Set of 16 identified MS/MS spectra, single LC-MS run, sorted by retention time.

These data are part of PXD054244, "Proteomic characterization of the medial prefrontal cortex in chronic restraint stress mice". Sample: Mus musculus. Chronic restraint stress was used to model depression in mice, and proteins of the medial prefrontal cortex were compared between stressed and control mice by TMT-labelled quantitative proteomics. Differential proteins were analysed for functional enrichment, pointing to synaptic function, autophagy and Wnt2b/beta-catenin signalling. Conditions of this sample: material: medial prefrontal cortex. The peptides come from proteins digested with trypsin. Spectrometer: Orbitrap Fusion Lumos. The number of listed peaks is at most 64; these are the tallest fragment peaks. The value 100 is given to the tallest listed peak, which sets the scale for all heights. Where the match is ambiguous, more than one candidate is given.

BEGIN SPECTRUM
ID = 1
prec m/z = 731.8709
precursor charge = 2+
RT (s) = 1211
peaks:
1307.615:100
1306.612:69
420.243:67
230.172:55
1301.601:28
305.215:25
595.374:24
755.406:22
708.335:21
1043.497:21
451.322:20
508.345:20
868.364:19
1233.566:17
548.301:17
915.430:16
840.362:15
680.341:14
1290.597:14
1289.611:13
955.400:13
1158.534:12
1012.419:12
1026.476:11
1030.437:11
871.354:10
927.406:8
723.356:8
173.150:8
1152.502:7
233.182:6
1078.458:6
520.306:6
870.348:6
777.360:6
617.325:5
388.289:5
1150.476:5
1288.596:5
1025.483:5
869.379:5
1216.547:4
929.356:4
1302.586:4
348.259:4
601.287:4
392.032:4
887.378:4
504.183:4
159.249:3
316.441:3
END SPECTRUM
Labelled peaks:
m/z 305.215: tag ion
m/z 420.243: b1
m/z 451.322: y1
m/z 508.345: y2
m/z 520.306: a2
m/z 548.301: b2
m/z 595.374: y3
m/z 680.341: a3
m/z 708.335: b3
m/z 723.356: parent-NH3^2
m/z 755.406: y4
m/z 868.364: b4
m/z 915.430: y5
m/z 927.406: a5
m/z 955.400: b5
m/z 1012.419: b6
m/z 1025.483: y6-H2O
m/z 1026.476: y6-NH3
m/z 1043.497: y6
Likeliest peptide: (tmtpro)-DQC(cam)C(cam)SGK(tmtpro)
Reliability: near certain, 99%
Precursor error: +4.9 ppm | Explained intensity: 44% | Bond coverage: 6 of 6

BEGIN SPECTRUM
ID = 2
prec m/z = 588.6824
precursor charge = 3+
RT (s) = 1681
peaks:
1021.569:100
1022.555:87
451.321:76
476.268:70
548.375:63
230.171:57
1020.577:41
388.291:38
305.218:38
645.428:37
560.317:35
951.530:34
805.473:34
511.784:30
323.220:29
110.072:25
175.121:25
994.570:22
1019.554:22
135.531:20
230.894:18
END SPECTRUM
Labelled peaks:
m/z 305.218: tag ion
m/z 323.220: y3^2
m/z 451.321: y1
m/z 476.268: b5^2
m/z 511.784: b6^2
m/z 548.375: y2
m/z 560.317: b7^2
m/z 645.428: y3
m/z 951.530: b5
m/z 994.570: a6
m/z 1022.555: b6
Likeliest peptide: (tmtpro)-RDFVEAPPPK(tmtpro)
Reliability: near certain, 99%
Precursor error: +1.5 ppm | Explained intensity: 58% | Bond coverage: 5 of 9

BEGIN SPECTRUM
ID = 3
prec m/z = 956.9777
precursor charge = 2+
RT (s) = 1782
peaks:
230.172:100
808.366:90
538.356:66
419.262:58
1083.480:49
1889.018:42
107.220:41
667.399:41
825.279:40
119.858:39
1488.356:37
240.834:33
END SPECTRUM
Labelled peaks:
m/z 419.262: b1
m/z 538.356: y2
m/z 667.399: y3
m/z 808.366: b4
m/z 1083.480: b6
Likeliest peptide: (tmtpro)-NC(cam)NDFQYESK(tmtpro)
Reliability: near certain, 99%
Precursor error: +6.6 ppm | Explained intensity: 48% | Bond coverage: 5 of 9

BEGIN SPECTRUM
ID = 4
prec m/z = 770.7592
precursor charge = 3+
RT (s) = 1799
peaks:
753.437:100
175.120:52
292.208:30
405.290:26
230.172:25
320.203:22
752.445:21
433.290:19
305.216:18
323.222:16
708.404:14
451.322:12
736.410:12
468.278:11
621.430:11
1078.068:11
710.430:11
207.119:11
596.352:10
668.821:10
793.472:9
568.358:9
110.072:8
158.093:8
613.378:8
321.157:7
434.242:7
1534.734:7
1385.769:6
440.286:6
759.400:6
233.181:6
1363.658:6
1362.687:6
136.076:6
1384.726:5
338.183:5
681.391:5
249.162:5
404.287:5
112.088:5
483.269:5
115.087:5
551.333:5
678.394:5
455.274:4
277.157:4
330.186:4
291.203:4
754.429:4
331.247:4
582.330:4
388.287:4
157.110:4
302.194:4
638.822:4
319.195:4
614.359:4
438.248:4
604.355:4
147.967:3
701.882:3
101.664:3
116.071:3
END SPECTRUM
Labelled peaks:
m/z 136.076: immonium Y
m/z 305.216: tag ion
m/z 440.286: a1
m/z 451.322: y1
m/z 468.278: b1
m/z 582.330: b3
m/z 621.430: y3
m/z 681.391: b4
m/z 701.882: b7^2
m/z 759.400: b8^2
m/z 793.472: y5
m/z 1384.726: b7-H2O
Likeliest peptide: (tmtpro)-YGGVC(cam)K(tmtpro)EDGDGLK(tmtpro)
Reliability: very likely, 90%
Precursor error: +2.2 ppm | Explained intensity: 15% | Bond coverage: 7 of 12

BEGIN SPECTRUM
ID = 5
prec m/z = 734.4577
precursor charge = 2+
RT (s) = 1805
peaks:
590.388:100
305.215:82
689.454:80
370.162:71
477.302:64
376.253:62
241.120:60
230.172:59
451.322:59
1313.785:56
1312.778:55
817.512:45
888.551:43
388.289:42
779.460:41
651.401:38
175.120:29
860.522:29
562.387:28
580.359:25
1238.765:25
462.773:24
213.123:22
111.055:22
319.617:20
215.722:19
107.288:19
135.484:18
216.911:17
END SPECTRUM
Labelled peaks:
m/z 305.215: tag ion
m/z 376.253: b1
m/z 451.322: y1
m/z 477.302: b2
m/z 562.387: a3
m/z 580.359: y2
m/z 590.388: b3
m/z 651.401: y3
m/z 689.454: b4
m/z 779.460: y4
m/z 817.512: b5
m/z 860.522: y5-H2O
m/z 888.551: b6
Likeliest peptide: (tmtpro)-ATLVQAEK(tmtpro)
Reliability: near certain, 99%
Precursor error: +3.7 ppm | Explained intensity: 56% | Bond coverage: 7 of 7

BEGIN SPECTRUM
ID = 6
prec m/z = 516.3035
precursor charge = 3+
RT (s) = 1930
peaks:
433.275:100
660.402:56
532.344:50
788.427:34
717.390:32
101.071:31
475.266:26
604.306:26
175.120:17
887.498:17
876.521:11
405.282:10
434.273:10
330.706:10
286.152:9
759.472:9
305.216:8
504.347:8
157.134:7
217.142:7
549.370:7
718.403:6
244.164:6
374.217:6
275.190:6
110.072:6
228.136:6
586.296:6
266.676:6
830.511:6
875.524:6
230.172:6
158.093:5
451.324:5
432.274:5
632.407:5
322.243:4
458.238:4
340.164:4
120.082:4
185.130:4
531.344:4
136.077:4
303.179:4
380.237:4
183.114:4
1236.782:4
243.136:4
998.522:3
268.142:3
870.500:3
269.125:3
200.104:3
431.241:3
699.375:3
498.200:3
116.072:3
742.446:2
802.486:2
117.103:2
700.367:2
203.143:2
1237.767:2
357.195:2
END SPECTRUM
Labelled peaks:
m/z 101.071: immonium Q
m/z 157.134: int AL-CO
m/z 158.093: y1-NH3
m/z 175.120: y1
m/z 185.130: int AL
m/z 200.104: int AQ
m/z 228.136: int VQ
m/z 243.136: int LE
m/z 286.152: y2-NH3
m/z 303.179: y2
m/z 305.216: tag ion
m/z 374.217: y3
m/z 405.282: a1
m/z 433.275: b1
m/z 458.238: y4-NH3
m/z 475.266: y4
m/z 504.347: a2
m/z 532.344: b2
m/z 586.296: y5-H2O
m/z 604.306: y5
m/z 632.407: a3
m/z 660.402: b3
m/z 699.375: y6-H2O
m/z 700.367: y6-NH3
m/z 717.390: y6
m/z 742.446: b4-NH3
m/z 759.472: b4
m/z 788.427: y7
m/z 830.511: b5
m/z 887.498: y8
m/z 998.522: y9-NH3
Likeliest peptide: (tmtpro)-QVQVALETAQR
Reliability: near certain, 99%
Precursor error: +5.6 ppm | Explained intensity: 76% | Bond coverage: 10 of 10

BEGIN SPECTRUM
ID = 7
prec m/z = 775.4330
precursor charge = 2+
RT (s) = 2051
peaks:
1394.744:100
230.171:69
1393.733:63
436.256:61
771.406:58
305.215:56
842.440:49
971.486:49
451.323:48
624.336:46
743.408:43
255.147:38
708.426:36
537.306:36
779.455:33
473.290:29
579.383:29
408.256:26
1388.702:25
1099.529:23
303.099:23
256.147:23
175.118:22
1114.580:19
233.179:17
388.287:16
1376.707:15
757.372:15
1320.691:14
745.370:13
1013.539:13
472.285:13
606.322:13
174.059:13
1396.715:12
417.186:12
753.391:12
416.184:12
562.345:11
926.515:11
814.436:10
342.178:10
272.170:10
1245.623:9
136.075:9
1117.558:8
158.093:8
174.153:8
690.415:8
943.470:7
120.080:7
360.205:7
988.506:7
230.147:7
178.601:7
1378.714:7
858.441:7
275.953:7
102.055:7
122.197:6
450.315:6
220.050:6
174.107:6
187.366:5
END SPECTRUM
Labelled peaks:
m/z 102.055: immonium E
m/z 120.080: immonium F
m/z 305.215: tag ion
m/z 408.256: a1
m/z 436.256: b1
m/z 451.323: y1
m/z 537.306: b2
m/z 562.345: y2-NH3
m/z 579.383: y2
m/z 606.322: b3-H2O
m/z 624.336: b3
m/z 690.415: y3-H2O
m/z 708.426: y3
m/z 743.408: a4
m/z 753.391: b4-H2O
m/z 771.406: b4
m/z 779.455: y4
m/z 842.440: b5
m/z 926.515: y5
m/z 971.486: b6
m/z 1013.539: y6
m/z 1099.529: b7
Likeliest peptide: (tmtpro)-MTSFAEQK(tmtpro)
Reliability: near certain, 99%
Precursor error: +3.1 ppm | Explained intensity: 48% | Bond coverage: 7 of 7

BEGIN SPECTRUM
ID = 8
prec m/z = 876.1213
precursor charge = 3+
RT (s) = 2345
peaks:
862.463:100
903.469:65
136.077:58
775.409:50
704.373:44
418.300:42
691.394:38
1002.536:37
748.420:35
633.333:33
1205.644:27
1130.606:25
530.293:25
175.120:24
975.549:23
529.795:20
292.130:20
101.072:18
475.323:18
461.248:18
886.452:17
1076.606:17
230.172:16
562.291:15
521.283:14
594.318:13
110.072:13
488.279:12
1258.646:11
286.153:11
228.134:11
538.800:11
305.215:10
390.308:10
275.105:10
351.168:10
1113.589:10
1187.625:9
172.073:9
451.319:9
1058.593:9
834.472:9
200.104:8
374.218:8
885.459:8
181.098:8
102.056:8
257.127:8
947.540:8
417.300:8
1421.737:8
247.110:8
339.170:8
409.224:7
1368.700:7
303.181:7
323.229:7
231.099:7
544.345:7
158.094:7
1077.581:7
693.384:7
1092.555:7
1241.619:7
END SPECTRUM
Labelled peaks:
m/z 101.072: immonium Q
m/z 102.056: immonium E
m/z 136.077: immonium Y
m/z 158.094: y1-NH3
m/z 172.073: int GN
m/z 175.120: y1
m/z 200.104: int QA
m/z 228.134: int NL
m/z 231.099: int TE
m/z 257.127: int QQ
m/z 286.153: y2-NH3
m/z 292.130: int YQ
m/z 303.181: y2
m/z 305.215: tag ion
m/z 374.218: y3
m/z 390.308: a1
m/z 418.300: b1
m/z 461.248: y4
m/z 475.323: b2
m/z 544.345: b3-H2O
m/z 562.291: y5
m/z 633.333: y6
m/z 691.394: b4
m/z 704.373: y7
m/z 748.420: b5
m/z 775.409: y8
m/z 834.472: a6
m/z 862.463: b6
m/z 885.459: y9-H2O
m/z 886.452: y9-NH3
m/z 903.469: y9
m/z 975.549: b7
m/z 1002.536: y10
m/z 1058.593: b8-H2O
m/z 1076.606: b8
m/z 1113.589: y11-NH3
m/z 1130.606: y11
m/z 1187.625: b9-H2O
m/z 1205.644: b9
m/z 1241.619: y12-NH3
m/z 1258.646: y12
m/z 1368.700: b10
m/z 1421.737: y13
Likeliest peptide: (tmtpro)-IGSEGNLTEYQQVQAAATSAQR
Reliability: near certain, 99%
Precursor error: +3.9 ppm | Explained intensity: 80% | Bond coverage: 20 of 21

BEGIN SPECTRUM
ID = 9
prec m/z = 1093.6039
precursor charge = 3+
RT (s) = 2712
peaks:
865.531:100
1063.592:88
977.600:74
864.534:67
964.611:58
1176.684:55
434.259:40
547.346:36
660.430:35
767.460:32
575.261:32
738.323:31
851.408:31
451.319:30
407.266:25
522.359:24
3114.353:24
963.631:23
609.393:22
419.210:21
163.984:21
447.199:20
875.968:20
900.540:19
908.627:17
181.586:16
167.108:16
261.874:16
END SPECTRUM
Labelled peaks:
m/z 434.259: b1
m/z 447.199: int PPDH
m/z 451.319: y1
m/z 522.359: y2
m/z 547.346: b2
m/z 575.261: int PPDHQ
m/z 609.393: y3
m/z 660.430: b3
m/z 738.323: int PPDHQY
m/z 767.460: y5
m/z 875.968: b13^2
m/z 977.600: y7
m/z 1063.592: b7
m/z 1176.684: b8
Likeliest peptide: (tmtpro)-EILTSTNIPPDHQYIFQPISASAK(tmtpro)
Reliability: very likely, 90%
Precursor error: +1.7 ppm | Explained intensity: 54% | Bond coverage: 11 of 23

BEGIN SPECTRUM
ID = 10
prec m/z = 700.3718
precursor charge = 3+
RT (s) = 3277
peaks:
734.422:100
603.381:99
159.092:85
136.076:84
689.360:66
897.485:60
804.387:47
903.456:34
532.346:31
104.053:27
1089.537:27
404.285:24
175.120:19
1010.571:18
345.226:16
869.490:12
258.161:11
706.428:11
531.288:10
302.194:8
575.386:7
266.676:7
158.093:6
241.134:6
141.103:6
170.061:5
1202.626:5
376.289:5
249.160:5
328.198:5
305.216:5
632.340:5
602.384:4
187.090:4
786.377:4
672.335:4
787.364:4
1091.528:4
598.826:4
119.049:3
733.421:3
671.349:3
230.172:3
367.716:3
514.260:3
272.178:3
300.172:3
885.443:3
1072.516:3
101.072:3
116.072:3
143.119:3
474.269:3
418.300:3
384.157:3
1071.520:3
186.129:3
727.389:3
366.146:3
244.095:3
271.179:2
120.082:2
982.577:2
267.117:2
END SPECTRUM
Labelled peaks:
m/z 101.072: immonium Q
m/z 104.053: immonium M
m/z 136.076: immonium Y
m/z 158.093: y1-NH3
m/z 159.092: immonium W
m/z 175.120: y1
m/z 244.095: int GEG
m/z 271.179: y2-NH3
m/z 272.178: int IW-CO
m/z 300.172: int IW
m/z 305.216: tag ion
m/z 328.198: y3-NH3
m/z 345.226: y3
m/z 376.289: a1
m/z 404.285: b1
m/z 474.269: y4
m/z 514.260: y5-NH3
m/z 531.288: y5
m/z 532.346: b2
m/z 575.386: a3
m/z 603.381: b3
m/z 632.340: y6
m/z 671.349: y7-H2O
m/z 672.335: y7-NH3
m/z 689.360: y7
m/z 706.428: a4
m/z 734.422: b4
m/z 786.377: y8-H2O
m/z 787.364: y8-NH3
m/z 804.387: y8
m/z 869.490: a5
m/z 885.443: y9-H2O
m/z 897.485: b5
m/z 903.456: y9
m/z 982.577: a6
m/z 1010.571: b6
m/z 1071.520: y10-H2O
m/z 1072.516: y10-NH3
m/z 1089.537: y10
m/z 1202.626: y11
Likeliest peptide: (tmtpro)-VQAMYIWVDGTGEGLR
Reliability: near certain, 99%
Precursor error: +4.5 ppm | Explained intensity: 90% | Bond coverage: 14 of 15

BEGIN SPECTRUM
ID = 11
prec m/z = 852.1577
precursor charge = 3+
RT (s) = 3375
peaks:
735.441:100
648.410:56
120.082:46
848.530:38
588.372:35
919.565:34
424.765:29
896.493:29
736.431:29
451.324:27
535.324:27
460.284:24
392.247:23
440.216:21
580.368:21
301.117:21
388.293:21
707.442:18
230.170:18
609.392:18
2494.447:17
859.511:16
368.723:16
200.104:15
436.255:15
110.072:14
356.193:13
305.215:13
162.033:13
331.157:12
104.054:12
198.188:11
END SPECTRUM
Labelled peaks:
m/z 120.082: immonium F
m/z 200.104: int AQ
m/z 301.117: int GQD
m/z 305.215: tag ion
m/z 356.193: int AQVG
m/z 392.247: b1
m/z 451.324: y1
m/z 580.368: y2
m/z 588.372: b3
m/z 707.442: a4
m/z 735.441: b4
m/z 848.530: b5
m/z 919.565: b6
Likeliest peptide: (tmtpro)-SPVFIAQVGQDLVSQTEK(tmtpro)
Reliability: very likely, 90%
Precursor error: +8.3 ppm | Explained intensity: 50% | Bond coverage: 7 of 17

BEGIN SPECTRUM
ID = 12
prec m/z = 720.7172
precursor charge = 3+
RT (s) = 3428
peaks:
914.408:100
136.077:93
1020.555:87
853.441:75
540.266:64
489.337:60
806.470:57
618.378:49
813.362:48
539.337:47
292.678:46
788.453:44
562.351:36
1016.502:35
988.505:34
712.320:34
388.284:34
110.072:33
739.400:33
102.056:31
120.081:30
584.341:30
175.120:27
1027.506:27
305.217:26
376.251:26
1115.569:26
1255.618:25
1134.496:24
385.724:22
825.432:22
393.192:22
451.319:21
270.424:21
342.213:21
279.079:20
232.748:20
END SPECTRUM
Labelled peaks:
m/z 102.056: immonium E
m/z 120.081: immonium F
m/z 175.120: y1
m/z 305.217: tag ion
m/z 376.251: b1
m/z 393.192: y3
m/z 489.337: b2
m/z 540.266: y4
m/z 618.378: b3
m/z 712.320: y6
m/z 788.453: b5-H2O
m/z 806.470: b5
m/z 813.362: y7
m/z 914.408: y8
m/z 1020.555: b7
m/z 1027.506: y9
m/z 1255.618: y11
Likeliest peptide: (tmtpro)-ALETSVDLITTGDFMSR
Reliability: near certain, 99%
Precursor error: +8.9 ppm | Explained intensity: 52% | Bond coverage: 13 of 16

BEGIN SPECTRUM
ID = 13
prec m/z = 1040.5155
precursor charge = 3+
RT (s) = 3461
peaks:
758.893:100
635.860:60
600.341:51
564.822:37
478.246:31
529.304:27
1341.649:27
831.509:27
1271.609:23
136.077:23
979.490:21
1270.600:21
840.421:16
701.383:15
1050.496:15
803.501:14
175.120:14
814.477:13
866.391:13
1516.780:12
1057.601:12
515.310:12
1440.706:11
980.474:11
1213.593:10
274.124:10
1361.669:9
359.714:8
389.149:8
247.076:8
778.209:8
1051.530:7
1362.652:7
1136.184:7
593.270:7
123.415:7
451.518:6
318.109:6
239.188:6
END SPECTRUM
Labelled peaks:
m/z 136.077: immonium Y
m/z 175.120: y1
m/z 247.076: int MD
m/z 274.124: int LC(cam)
m/z 359.714: b4^2
m/z 389.149: int C(cam)LD
m/z 478.246: y4
m/z 529.304: b7^2
m/z 564.822: b8^2
m/z 593.270: y5
m/z 600.341: b9^2
m/z 635.860: b10^2
m/z 701.383: b11^2
m/z 758.893: b12^2
m/z 814.477: b5-NH3
m/z 831.509: b5
m/z 840.421: b13^2
m/z 866.391: y7
m/z 1057.601: b7
m/z 1270.600: y11
m/z 1271.609: y11 13C
m/z 1341.649: y12
m/z 1440.706: y13
m/z 1516.780: b12
Likeliest peptide: (tmtpro)-RGEAIPEAAAMDYVAGYALC(cam)LDMTAR
Reliability: near certain, 99%
Precursor error: +1.2 ppm | Explained intensity: 80% | Bond coverage: 15 of 25

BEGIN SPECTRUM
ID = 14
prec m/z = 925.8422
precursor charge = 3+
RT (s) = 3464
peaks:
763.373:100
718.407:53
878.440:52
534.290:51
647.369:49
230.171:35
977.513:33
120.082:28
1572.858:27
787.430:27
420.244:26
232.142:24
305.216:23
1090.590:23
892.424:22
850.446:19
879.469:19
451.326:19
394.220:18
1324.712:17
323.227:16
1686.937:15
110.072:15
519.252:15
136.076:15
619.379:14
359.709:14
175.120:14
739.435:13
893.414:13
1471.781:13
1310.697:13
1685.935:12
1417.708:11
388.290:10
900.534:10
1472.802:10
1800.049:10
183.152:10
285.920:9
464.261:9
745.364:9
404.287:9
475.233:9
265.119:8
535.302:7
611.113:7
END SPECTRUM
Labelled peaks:
m/z 120.082: immonium F
m/z 175.120: y1
m/z 232.142: y2
m/z 305.216: tag ion
m/z 420.244: b1
m/z 519.252: y5
m/z 534.290: b2
m/z 619.379: a3
m/z 647.369: b3
m/z 718.407: b4
m/z 745.364: y7-H2O
m/z 763.373: y7
m/z 850.446: a5
m/z 878.440: b5
m/z 892.424: y8
m/z 977.513: b6
m/z 1090.590: b7
m/z 1324.712: y9
m/z 1471.781: y10
m/z 1572.858: y11
m/z 1685.935: y12
m/z 1686.937: y12 13C
Likeliest peptide: (tmtpro)-DNIAC(cam)VILTFK(tmtpro)EPFGTEGR
Reliability: near certain, 99%
Precursor error: +4.5 ppm | Explained intensity: 66% | Bond coverage: 15 of 18

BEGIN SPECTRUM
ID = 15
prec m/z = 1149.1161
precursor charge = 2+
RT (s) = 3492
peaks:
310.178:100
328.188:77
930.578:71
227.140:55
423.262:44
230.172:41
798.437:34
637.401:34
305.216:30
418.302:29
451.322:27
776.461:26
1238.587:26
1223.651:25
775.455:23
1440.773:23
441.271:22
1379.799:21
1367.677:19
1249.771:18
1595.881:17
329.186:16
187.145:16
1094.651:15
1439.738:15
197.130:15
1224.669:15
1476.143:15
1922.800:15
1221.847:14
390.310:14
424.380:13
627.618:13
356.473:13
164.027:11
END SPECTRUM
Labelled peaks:
m/z 197.130: int PV
m/z 227.140: b2
m/z 305.216: tag ion
m/z 310.178: b3-H2O
m/z 328.188: b3
m/z 423.262: b4-H2O
m/z 441.271: b4
m/z 451.322: y1
m/z 637.401: y2
m/z 930.578: y5
Likeliest peptide: (ac)-ALTLFDTDEYRPPVWK(tmtpro)
Reliability: very likely, 90%
Precursor error: +4.9 ppm | Explained intensity: 49% | Bond coverage: 6 of 15

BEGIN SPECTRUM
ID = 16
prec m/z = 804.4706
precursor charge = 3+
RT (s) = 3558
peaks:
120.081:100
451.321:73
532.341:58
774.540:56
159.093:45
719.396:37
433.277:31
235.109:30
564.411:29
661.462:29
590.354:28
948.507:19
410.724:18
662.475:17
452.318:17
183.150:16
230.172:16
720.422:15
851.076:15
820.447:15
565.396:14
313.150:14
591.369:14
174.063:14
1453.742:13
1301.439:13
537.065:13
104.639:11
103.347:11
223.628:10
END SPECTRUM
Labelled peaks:
m/z 120.081: immonium F
m/z 159.093: immonium W
m/z 235.109: int FS
m/z 451.321: y1
m/z 564.411: y2
m/z 590.354: b3
m/z 719.396: b4
m/z 820.447: b5
m/z 948.507: b6
Likeliest peptide: (tmtpro)-DAVETQVGFSWLPLLK(tmtpro)
Reliability: very likely, 90%
Precursor error: +5.9 ppm | Explained intensity: 48% | Bond coverage: 6 of 15